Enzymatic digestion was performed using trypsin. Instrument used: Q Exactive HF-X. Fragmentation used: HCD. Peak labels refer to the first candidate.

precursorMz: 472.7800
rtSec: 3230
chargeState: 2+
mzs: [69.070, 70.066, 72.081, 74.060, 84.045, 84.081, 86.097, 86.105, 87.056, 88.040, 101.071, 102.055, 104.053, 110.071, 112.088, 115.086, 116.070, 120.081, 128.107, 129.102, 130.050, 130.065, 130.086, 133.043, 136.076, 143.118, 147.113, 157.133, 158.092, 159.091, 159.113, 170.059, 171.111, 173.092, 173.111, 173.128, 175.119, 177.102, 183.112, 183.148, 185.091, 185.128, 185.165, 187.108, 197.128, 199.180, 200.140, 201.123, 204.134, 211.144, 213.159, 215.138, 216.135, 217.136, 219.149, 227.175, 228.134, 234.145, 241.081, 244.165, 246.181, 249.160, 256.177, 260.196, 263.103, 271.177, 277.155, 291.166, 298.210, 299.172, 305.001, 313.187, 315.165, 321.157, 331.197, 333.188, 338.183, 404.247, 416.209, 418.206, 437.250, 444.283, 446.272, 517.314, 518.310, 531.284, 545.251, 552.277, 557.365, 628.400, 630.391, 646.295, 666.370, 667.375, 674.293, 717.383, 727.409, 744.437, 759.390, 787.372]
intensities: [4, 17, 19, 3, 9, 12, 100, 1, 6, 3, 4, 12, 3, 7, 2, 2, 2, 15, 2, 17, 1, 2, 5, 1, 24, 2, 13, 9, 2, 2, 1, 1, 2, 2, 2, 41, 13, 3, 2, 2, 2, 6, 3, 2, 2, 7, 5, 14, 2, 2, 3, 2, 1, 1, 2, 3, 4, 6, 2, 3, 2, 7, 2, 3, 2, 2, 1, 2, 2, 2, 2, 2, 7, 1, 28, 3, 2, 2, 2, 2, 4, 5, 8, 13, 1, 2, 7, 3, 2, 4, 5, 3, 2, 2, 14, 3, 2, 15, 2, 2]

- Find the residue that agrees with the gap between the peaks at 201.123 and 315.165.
  A gap of 114.042 fits asparagine (N), residue mass 114.043.

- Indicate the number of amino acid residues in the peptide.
  9 residues.

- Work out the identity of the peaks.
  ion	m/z
imm L/I	86.097
imm N	87.056
imm R-NH3	112.088
y1-NH3	158.092
a2	173.128
y1	175.119
b2-H2O	183.112
b2	201.123
LAL internal	298.210
NLA internal	299.172
b3	315.165
y3	333.188
y4	446.272
y5	517.314
y6	630.391
y7-NH3	727.409
y7	744.437

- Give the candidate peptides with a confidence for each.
    SINLALSAR - firm, 99%
Looks chimeric with: RVC[Carbamidomethyl]EEIAIIPSK/3 at m/z 472.26, with y1 147.113, y2 234.145, b2 256.177, y3 331.197, b3 416.209, y4 444.283, b4 545.251, y5 557.365, y6 628.400, b5 674.293, b6 787.372